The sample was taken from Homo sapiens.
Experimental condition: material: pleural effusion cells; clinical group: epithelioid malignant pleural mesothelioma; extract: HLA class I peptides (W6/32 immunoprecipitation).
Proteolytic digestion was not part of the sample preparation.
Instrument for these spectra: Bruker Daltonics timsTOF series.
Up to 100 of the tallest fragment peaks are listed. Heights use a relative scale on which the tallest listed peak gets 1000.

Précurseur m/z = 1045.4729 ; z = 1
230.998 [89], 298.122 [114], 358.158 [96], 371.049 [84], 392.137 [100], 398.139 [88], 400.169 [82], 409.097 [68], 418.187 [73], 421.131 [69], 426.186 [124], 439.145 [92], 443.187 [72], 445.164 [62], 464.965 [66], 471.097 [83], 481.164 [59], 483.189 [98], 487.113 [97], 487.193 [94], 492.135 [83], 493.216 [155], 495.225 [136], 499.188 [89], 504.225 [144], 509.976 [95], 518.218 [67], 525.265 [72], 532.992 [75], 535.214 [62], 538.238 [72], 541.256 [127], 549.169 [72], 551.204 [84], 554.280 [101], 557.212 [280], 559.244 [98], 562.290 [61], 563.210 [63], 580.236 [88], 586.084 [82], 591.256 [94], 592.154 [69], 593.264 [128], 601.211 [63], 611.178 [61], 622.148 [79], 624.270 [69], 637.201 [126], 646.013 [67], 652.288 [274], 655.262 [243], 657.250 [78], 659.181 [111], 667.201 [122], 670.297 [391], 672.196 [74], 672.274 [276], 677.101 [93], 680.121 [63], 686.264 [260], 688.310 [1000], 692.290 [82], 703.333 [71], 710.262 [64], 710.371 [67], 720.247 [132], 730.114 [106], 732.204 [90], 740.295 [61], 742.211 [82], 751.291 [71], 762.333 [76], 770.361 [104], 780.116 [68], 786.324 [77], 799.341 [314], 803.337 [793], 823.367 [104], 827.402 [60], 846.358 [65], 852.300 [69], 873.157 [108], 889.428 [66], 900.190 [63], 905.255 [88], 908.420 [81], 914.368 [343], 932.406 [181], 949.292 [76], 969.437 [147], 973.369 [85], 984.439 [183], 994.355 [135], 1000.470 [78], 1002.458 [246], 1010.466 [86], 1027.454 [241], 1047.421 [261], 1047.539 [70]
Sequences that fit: {"IEDPSQEDL": "leaning", "ATGQPAGSEDL": "doubtful"}
The fragments do not clearly separate these candidates.
Fragment matches (top candidate): y4 at 504.225, y5 +S at 591.256, y6 +P at 688.310, y7 +D at 803.337, b3 +IED at 358.158, b6 +PSQ at 670.297, b7 +E at 799.341, b8 +D at 914.368, b6-18 at 652.288, precursor-18 at 1027.454, internal-PSQED at 557.212